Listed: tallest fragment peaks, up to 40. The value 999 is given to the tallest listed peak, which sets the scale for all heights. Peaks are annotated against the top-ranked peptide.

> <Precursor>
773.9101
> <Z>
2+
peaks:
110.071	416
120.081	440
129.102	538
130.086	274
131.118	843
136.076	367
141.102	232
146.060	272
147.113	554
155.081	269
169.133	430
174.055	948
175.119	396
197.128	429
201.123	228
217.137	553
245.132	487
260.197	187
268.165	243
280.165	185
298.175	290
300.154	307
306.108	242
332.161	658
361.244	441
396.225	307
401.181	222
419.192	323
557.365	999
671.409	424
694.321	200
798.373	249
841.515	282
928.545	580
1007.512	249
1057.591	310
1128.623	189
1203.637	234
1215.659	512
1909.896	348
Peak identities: y1-H2O (129.102) | y1-NH3 (130.086) | y1 (147.113) | y2 (260.197) | internal-PVT-H2O (280.165) | internal-PVT (298.175) | b2 (332.161) | y3 (361.244) | b3-H2O (401.181) | b3 (419.192) | y5 (557.365) | y6 (671.409) | y8 (841.515) | y9 (928.545) | y10 (1057.591) | y11 (1128.623) | y12 (1215.659)
Peptide: IW[Dioxidation]SAESGINPVTLK - 90%
Modified residues: dioxidation on W2
Calculated mass: 1545.8039 Da
Precursor error: +1.1 ppm
Explained intensity: 44%
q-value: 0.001
Precursor neutral mass: 1545.806 Da

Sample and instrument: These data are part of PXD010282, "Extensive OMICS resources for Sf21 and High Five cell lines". Species in the dataset: Spodoptera frugiperda and Trichoplusia ni. Conditions of this sample: strain: Sf21; material: cells; extract: tryptic peptides, high pH reversed-phase prefractionated; method: MaxQuant Andromeda peak list, HCD FTMS. Cleavage enzyme: trypsin. Charge deconvolution was applied to those fragments whose charge was readable.